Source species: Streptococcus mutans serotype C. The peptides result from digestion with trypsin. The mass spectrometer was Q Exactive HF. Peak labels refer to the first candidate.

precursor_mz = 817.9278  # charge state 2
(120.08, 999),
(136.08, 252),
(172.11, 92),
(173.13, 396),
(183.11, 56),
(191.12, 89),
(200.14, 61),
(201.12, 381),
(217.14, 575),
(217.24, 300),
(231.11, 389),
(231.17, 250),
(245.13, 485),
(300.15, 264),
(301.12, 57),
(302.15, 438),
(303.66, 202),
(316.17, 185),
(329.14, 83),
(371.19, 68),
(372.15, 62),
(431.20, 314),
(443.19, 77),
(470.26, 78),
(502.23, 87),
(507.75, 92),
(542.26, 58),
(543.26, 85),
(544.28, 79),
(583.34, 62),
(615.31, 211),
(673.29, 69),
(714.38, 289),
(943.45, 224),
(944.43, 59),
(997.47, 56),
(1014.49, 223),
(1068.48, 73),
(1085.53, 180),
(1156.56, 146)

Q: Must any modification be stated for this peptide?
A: None to report.

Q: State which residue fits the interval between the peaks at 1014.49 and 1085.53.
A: The distance between the peaks is 71.04, which fits the residue mass of alanine (A), 71.04.

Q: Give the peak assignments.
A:
231.17,y2
245.13,b2
316.17,b3
431.20,b4
544.28,b5
615.31,b6
714.38,b7
943.45,b9
1014.49,b10
1085.53,b11
1156.56,b12
997.47,b10-NH3
1068.48,b11-NH3
217.14,a2
173.13,int. TV-CO
183.11,int. TV-H2O
201.12,int. TV
300.15,int. LAD
301.12,int. NDA
329.14,int. VND
371.19,int. ADLA
372.15,int. NDAA
120.08,immonium F

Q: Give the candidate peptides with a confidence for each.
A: MLADLAVNDAAAFTVL (firm, 99%)

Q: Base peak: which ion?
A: The peak at m/z 120.08 comes from immonium F, that is, the immonium ion of phenylalanine.

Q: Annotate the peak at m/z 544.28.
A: For m/z 544.28, the assignment is b5: the first 5 residues (MLADL), charge 1+.

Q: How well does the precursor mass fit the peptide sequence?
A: Calculation gives m/z 817.9265, hence an error of +1.5 ppm.

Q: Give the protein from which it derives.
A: Large ribosomal subunit protein bL20 (rplT, Q8DV20), residues 94 to 109.